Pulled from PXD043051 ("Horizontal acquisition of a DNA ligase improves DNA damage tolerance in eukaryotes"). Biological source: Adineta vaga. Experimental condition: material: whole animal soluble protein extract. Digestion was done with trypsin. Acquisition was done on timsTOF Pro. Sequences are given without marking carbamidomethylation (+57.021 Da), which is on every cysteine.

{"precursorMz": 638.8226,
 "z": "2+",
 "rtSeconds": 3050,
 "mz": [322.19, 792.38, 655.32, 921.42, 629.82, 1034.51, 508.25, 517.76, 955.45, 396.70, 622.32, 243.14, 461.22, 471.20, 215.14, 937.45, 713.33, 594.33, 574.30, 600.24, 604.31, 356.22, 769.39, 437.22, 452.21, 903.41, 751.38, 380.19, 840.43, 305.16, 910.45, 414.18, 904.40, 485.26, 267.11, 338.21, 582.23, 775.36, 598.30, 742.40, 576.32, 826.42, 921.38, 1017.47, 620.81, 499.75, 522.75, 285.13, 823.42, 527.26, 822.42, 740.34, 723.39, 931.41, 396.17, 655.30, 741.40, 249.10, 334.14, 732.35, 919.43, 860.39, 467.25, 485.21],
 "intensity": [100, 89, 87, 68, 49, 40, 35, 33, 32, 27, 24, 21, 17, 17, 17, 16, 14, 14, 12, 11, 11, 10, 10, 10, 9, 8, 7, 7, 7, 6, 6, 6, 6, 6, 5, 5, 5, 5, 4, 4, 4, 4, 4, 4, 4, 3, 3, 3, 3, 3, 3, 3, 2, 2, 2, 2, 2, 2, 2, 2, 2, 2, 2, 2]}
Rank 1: EIIEHFADFR - confident, 99%
Formula: C59H85N15O17
Calculated mass: 1275.6248 Da
Intensity explained: 91%
Bond coverage: 8 of 9
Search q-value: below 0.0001
Observed mass: 1275.631 Da
Order not shown by the fragments: F9-R10
Peaks accounted for: 215.14 is a2 | 243.14 is b2 | 249.10 is int. EH-H2O | 267.11 is int. EH | 285.13 is int. HF | 305.16 is y2-NH3 | 322.19 is y2 | 334.14 is int. FAD | 338.21 is b3-H2O | 356.22 is b3 | 380.19 is int. IEH | 396.17 is int. EHF-H2O | 396.70 is y6++ | 414.18 is int. EHF | 437.22 is y3 | 452.21 is y7-H2O++ | 461.22 is y7++ | 467.25 is b4-H2O | 471.20 is int. HFAD | 485.21 is int. EHFA | 485.26 is b4 | 508.25 is y4 | 517.76 is y8++ | 527.26 is int. IEHF | 574.30 is y9++ | 594.33 is a5 | 604.31 is b5-H2O | 622.32 is b5 | 629.82 is precursor-H2O++ | 655.32 is y5 | 741.40 is a6 | 751.38 is b6-H2O | 769.39 is b6 | 775.36 is y6-NH3 | 792.38 is y6 | 822.42 is b7-H2O | 840.43 is b7 | 903.41 is y7-H2O | 904.40 is y7-NH3 | 921.42 is y7 | 937.45 is b8-H2O | 955.45 is b8 | 1017.47 is y8-NH3 | 1034.51 is y8